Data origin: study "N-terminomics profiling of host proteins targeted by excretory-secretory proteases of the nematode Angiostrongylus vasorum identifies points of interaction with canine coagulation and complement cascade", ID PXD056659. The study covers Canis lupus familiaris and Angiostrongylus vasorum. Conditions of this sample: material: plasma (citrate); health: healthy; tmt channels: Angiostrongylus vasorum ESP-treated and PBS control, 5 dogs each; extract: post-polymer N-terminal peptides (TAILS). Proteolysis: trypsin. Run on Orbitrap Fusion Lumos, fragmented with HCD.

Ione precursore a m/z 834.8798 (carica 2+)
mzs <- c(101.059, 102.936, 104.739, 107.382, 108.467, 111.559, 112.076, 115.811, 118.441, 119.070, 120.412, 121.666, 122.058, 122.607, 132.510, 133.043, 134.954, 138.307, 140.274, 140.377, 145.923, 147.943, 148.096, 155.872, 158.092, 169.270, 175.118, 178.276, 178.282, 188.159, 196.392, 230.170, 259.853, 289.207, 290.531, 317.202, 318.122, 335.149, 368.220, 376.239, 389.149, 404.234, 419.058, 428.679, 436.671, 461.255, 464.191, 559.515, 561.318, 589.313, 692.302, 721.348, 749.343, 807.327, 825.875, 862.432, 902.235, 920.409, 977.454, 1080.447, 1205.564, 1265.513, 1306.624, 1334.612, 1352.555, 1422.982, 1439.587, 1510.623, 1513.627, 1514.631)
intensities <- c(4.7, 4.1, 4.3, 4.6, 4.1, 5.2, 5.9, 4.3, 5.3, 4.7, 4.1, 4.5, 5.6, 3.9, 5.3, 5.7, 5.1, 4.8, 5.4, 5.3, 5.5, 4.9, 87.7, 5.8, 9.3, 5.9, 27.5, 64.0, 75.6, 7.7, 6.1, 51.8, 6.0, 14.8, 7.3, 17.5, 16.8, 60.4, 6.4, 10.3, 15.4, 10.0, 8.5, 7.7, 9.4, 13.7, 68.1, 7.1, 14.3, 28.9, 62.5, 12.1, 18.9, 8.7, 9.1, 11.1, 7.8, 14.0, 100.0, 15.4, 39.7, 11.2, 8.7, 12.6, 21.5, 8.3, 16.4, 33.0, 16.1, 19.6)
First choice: (+229.16)-SSGQC(+57.02)LDIDEC(+57.02)R
Probability correct: 99%
Modified residues: a TMT 6/10/11-plex tag on the N-terminus, carbamidomethylation on C5 and carbamidomethylation on C11
Calculated mass: 1667.7446 Da
Precursor error: +0.3 ppm
Bonds covered: 10 of 11
Protein match: Fibulin-5 (FBLN5, A0A8C0M0J8)
Position in protein: 36-47
Measured neutral mass: 1667.745 Da
Assignments:
m/z 175.118: y1
m/z 335.149: y2
m/z 464.191: y3
m/z 692.302: y5
m/z 807.327: y6
m/z 920.409: y7
m/z 1080.447: y8
m/z 1265.513: y10
m/z 1352.555: y11
m/z 317.202: b1
m/z 404.234: b2
m/z 461.255: b3
m/z 589.313: b4
m/z 749.343: b5
m/z 862.432: b6
m/z 977.454: b7
m/z 1205.564: b9
m/z 1334.612: b10
m/z 158.092: y1-NH3
m/z 318.122: y2-NH3
m/z 289.207: a1
m/z 376.239: a2
m/z 561.318: a4
m/z 721.348: a5
m/z 825.875: p-H2O^2
m/z 389.149: C(+57.02)LD internal
m/z 133.043: imm C(cam)
m/z 230.170: whole tag